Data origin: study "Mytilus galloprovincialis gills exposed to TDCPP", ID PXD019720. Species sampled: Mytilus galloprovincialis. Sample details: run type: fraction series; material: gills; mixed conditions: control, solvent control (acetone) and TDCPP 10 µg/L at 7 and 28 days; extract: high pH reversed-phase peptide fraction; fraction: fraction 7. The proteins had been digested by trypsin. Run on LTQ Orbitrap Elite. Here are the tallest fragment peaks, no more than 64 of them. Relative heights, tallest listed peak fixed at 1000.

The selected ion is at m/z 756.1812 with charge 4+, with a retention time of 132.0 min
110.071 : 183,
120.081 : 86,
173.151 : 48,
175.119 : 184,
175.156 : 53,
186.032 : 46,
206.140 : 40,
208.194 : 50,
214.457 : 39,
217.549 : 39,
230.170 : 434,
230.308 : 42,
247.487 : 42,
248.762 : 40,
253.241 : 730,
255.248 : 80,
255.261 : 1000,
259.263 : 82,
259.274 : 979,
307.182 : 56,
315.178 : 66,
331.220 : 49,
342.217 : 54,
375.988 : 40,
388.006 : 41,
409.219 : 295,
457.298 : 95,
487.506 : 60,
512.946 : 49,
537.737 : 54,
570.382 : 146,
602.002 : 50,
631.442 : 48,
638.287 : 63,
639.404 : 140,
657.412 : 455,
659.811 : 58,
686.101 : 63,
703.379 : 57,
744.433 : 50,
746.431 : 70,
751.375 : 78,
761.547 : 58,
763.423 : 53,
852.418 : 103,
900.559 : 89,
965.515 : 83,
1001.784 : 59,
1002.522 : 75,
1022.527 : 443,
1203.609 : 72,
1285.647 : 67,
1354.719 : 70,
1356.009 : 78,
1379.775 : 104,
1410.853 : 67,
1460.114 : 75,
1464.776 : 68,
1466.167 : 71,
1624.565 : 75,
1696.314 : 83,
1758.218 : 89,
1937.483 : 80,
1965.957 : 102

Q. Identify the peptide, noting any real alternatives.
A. (tmt)-TK(tmt)PDHTYEIVK(tmt)GLTINDFSR
Match confidence: 0.99

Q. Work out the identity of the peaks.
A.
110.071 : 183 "H immonium",
120.081 : 86 "F immonium",
173.151 : 48 "none",
175.119 : 184 "y1",
175.156 : 53 "none",
186.032 : 46 "none",
206.140 : 40 "none",
208.194 : 50 "none",
214.457 : 39 "none",
217.549 : 39 "none",
230.170 : 434 "cleaved tag",
230.308 : 42 "none",
247.487 : 42 "none",
248.762 : 40 "none",
253.241 : 730 "none",
255.248 : 80 "none",
255.261 : 1000 "none",
259.263 : 82 "none",
259.274 : 979 "none",
307.182 : 56 "none",
315.178 : 66 "none",
331.220 : 49 "b1",
342.217 : 54 "none",
375.988 : 40 "none",
388.006 : 41 "none",
409.219 : 295 "y3",
457.298 : 95 "none",
487.506 : 60 "none",
512.946 : 49 "none",
537.737 : 54 "none",
570.382 : 146 "none",
602.002 : 50 "none",
631.442 : 48 "none",
638.287 : 63 "y5",
639.404 : 140 "none",
657.412 : 455 "none",
659.811 : 58 "none",
686.101 : 63 "none",
703.379 : 57 "none",
744.433 : 50 "none",
746.431 : 70 "none",
751.375 : 78 "y6",
761.547 : 58 "none",
763.423 : 53 "b9-H2O++",
852.418 : 103 "y7",
900.559 : 89 "b4",
965.515 : 83 "y8",
1001.784 : 59 "none",
1002.522 : 75 "none",
1022.527 : 443 "y9",
1203.609 : 72 "none",
1285.647 : 67 "none",
1354.719 : 70 "none",
1356.009 : 78 "none",
1379.775 : 104 "y10",
1410.853 : 67 "none",
1460.114 : 75 "none",
1464.776 : 68 "none",
1466.167 : 71 "none",
1624.565 : 75 "none",
1696.314 : 83 "none",
1758.218 : 89 "none",
1937.483 : 80 "none",
1965.957 : 102 "none"

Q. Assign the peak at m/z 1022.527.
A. The m/z 1022.527 peak is y9, meaning the last 9 residues (GLTINDFSR), charge 1+.

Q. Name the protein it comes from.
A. Malate dehydrogenase (MGAL_10B049307, Q3S892), residues 291 to 310.

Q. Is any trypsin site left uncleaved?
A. 1 (after K11).

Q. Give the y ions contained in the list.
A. y1, y3, y5, y6, y7, y8, y9 and y10.